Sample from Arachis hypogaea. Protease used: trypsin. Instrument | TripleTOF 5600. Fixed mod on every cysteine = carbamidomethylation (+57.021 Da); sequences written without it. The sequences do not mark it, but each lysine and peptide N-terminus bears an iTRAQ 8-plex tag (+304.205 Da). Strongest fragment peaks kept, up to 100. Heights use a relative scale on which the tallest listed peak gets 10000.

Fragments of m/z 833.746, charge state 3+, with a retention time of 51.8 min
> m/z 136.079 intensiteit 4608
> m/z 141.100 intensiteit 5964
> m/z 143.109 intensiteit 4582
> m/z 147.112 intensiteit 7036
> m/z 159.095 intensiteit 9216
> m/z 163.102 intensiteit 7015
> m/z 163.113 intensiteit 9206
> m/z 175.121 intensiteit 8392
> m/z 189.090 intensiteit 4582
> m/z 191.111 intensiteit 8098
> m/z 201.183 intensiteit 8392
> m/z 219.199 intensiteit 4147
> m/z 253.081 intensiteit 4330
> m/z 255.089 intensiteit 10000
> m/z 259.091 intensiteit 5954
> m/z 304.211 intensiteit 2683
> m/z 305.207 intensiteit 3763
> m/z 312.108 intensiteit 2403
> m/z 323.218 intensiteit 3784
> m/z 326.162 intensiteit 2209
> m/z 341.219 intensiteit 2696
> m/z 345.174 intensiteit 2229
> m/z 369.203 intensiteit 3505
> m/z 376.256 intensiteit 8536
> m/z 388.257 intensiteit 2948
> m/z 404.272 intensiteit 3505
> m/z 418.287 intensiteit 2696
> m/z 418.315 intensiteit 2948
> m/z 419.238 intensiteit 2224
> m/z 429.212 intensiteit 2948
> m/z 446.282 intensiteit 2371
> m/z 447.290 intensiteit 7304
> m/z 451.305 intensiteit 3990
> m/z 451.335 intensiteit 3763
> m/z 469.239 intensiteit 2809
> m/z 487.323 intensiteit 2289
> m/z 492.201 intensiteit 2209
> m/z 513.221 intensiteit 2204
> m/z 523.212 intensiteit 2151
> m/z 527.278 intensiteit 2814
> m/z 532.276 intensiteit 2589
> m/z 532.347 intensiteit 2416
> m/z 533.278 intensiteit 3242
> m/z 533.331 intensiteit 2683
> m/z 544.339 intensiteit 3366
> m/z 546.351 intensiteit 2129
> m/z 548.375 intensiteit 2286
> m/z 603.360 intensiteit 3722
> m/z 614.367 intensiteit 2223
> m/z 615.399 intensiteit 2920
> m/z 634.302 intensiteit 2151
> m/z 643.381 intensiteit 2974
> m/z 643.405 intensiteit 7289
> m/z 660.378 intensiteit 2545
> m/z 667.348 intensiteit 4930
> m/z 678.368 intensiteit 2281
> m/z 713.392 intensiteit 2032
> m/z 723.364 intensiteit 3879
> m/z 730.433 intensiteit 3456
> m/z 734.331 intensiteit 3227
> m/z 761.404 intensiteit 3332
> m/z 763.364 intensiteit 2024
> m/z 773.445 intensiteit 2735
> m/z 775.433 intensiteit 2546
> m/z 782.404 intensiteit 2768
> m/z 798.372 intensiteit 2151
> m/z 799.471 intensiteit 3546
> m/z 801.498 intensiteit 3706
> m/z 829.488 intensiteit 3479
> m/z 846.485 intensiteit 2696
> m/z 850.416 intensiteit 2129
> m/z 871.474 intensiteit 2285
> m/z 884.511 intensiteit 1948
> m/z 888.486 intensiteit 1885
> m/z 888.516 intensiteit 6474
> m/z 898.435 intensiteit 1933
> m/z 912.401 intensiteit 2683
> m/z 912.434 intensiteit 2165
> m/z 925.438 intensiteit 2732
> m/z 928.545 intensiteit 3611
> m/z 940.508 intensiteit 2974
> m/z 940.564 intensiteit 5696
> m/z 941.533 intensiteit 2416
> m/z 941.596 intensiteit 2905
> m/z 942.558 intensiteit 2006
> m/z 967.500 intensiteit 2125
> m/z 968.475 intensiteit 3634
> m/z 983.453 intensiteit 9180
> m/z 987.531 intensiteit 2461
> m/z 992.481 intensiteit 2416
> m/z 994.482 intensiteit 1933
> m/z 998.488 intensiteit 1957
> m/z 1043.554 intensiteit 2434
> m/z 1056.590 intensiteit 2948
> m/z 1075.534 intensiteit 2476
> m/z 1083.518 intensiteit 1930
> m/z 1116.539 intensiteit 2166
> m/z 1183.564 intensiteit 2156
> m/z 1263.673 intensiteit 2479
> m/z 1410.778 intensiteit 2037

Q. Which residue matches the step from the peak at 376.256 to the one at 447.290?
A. The difference is 71.034, which corresponds to alanine (A), residue mass 71.037.

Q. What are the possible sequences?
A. AAPVWVDTGDTVANMYSELR
Posterior probability: 0.99
Close rivals: none in contention

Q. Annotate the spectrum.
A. 175.121 [y1] | 667.348 [y5] | 798.372 [y6] | 912.434 [y7] | 983.453 [y8] | 1183.564 [y10] | 376.256 [b1] | 447.290 [b2] | 544.339 [b3] | 643.405 [b4] | 829.488 [b5] | 928.545 [b6] | 159.095 [imm W]

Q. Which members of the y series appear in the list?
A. y1, y5, y6, y7, y8 and y10.